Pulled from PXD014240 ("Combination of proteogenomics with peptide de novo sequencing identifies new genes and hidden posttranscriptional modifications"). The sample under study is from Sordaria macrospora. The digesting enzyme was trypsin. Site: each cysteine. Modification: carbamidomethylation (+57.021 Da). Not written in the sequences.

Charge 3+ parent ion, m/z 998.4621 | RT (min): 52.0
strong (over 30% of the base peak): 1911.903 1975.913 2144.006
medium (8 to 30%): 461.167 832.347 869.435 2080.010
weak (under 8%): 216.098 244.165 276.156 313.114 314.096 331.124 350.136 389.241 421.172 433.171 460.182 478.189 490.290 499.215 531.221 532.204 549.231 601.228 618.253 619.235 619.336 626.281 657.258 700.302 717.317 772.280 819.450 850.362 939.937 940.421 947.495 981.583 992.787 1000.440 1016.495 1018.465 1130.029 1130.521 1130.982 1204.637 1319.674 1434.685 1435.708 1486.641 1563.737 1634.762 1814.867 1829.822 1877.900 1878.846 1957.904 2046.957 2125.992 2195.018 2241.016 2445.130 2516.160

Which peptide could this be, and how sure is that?
QSDFASVDPAPPM[Oxidation]AEDDEKQTVETLEK, probability 0.99

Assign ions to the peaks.
y17 = 1975.913, y19 = 2144.006, y19-CH4SO = 2080.010, b4-NH3 = 461.167, b8-H2O = 832.347, y17-H2O = 1957.904, y22 = 2445.130, b5-NH3 = 532.204, b3 = 331.124, b10-H2O = 1000.440, y18 = 2046.957, y23 = 2516.160, y4 = 490.290, y10 = 1204.637, y5 = 619.336, y8 = 947.495, y16 = 1878.846, int(SDFA) = 421.172, b5 = 549.231, y11 = 1319.674, b3-H2O = 313.114, b8 = 850.362, b2 = 216.098, y20-H2O = 2241.016, y19-H2O = 2125.992, y13 = 1563.737, y16-CH4SO = 1814.867, y20++ = 1130.029, y14 = 1634.762, b5-H2O = 531.221, b7-H2O = 717.317, precursor-NH3+++ = 992.787, b4 = 478.189, y7 = 819.450, b10 = 1018.465, b4-H2O = 460.182, y12 = 1434.685, int(SDF) = 350.136, int(PPM[Oxidation]AED) = 657.258, b6-H2O = 618.253, y3 = 389.241, b6-NH3 = 619.235, y16++ = 939.937, y2 = 276.156, b3-NH3 = 314.096

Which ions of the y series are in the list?
y2, y3, y4, y5, y7, y8, y10, y11, y12, y13, y14, y16, y17, y18, y19, y20, y22 and y23.

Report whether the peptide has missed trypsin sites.
It contains 1, located after K19.

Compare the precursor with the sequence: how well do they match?
The deviation from the calculated m/z of 998.4571 is +5.0 ppm.

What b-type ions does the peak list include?
b2, b3, b4, b5, b8 and b10.